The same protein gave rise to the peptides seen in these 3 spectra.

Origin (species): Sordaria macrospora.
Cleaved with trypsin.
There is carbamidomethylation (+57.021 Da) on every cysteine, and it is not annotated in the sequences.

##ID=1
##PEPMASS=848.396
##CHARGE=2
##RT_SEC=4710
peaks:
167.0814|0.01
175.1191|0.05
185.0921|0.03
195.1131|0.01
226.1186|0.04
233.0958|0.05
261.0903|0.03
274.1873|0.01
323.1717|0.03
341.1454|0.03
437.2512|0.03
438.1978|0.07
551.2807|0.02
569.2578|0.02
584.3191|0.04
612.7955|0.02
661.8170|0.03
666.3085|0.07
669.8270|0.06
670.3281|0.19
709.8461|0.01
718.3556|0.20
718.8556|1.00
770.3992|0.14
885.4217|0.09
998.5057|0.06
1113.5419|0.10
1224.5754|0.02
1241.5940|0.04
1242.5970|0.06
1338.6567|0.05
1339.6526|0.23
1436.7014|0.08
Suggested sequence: EMPPQDIDWFYVR, 0.99
Labelled peaks: y1 175.1191; y2 274.1873; y3 437.2512; y4 584.3191; y5 770.3992; y6 885.4217; y7 998.5057; y8 1113.5419; y9 1241.5940; y10 1338.6567; y10 2+ 669.8270; y11 2+ 718.3556; b2 261.0903; y9-NH3 1224.5754; y11-NH3 2+ 709.8461; a2 233.0958; internal PPQ 323.1717; internal PQD 341.1454; internal PPQD 438.1978; internal PPQDI 551.2807; internal PQDID 569.2578; internal PPQDID 666.3085; y9 isotope 1242.5970

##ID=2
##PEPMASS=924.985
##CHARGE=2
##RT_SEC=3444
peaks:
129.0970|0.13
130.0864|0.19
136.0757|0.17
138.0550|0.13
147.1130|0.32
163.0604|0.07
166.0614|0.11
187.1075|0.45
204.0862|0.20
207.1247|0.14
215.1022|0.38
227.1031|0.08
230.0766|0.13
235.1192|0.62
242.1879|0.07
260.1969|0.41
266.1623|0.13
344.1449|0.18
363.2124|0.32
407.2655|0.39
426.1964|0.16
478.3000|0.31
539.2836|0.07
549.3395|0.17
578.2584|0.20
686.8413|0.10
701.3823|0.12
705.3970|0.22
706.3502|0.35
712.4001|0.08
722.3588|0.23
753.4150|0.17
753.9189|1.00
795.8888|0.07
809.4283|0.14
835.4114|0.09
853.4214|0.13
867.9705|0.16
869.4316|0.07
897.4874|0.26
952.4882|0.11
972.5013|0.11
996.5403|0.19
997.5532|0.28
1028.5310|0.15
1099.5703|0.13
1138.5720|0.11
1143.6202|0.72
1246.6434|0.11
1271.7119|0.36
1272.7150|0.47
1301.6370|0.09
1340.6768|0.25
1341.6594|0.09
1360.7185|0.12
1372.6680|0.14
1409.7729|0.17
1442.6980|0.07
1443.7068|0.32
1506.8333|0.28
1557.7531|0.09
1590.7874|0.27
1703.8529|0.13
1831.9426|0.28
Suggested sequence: DVEPHKFVNAYAAFLK, 0.99
Labelled peaks: y1 147.1130; y2 260.1969; y3 407.2655; y4 478.3000; y5 549.3395; y6 712.4001; y8 897.4874; y9 996.5403; y10 1143.6202; y11 1271.7119; y13 2+ 753.4150; b2 215.1022; b3 344.1449; b5 578.2584; b6 706.3502; b7 853.4214; b8 952.4882; b13 1442.6980; y1-NH3 130.0864; y2-H2O 242.1879; y14-NH3 2+ 809.4283; b7-H2O 835.4114; a2 187.1075; internal PH-CO 207.1247; internal EP 227.1031; internal PH 235.1192; internal HK 266.1623; internal PHK 363.2124; imm Y 136.0757; y11 isotope 1272.7150

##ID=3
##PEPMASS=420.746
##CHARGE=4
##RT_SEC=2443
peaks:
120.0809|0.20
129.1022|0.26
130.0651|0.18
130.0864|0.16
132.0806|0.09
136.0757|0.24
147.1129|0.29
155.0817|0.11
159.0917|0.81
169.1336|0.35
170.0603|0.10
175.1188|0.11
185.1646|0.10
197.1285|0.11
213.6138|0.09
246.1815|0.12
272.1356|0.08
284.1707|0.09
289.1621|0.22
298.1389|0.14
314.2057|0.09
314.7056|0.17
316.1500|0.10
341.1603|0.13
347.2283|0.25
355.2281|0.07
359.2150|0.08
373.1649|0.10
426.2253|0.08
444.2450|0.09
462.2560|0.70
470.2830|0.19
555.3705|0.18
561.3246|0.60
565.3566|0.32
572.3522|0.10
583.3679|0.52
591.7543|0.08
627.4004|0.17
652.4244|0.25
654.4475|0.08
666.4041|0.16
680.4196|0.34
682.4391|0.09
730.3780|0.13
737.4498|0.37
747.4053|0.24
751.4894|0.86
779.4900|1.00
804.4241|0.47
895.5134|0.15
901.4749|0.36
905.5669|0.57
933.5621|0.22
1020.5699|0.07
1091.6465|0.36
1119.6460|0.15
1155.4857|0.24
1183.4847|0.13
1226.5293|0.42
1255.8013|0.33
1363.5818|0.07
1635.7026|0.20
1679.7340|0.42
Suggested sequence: RQGKLPVPGWVDTVK, 0.99
Labelled peaks: y1 147.1129; y2 246.1815; y3 347.2283; y4 462.2560; y5 561.3246; y6 747.4053; y7 804.4241; y8 901.4749; b4 470.2830; b5 583.3679; b6 680.4196; b7 779.4900; b9 933.5621; b10 1119.6460; y1-H2O 129.1022; y1-NH3 130.0864; y4-H2O 444.2450; y6-NH3 730.3780; b5-H2O 565.3566; a5 555.3705; a6 652.4244; a7 751.4894; a9 905.5669; a10 1091.6465; internal PG 155.0817; internal PV-CO 169.1336; internal PV 197.1285; internal VDT-H2O 298.1389; internal VDT 316.1500; internal PGW 341.1603; imm W 159.0917

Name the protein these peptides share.
40S ribosomal protein S19 (SMACR_02105, A0A8S8ZGC6).

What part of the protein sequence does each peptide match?
DVEPHKFVNAYAAFLK (9-24), RQGKLPVPGWVDTVK (25-39), EMPPQDIDWFYVR (45-57).

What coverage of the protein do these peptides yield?
Coverage = 44/150 residues = 29%.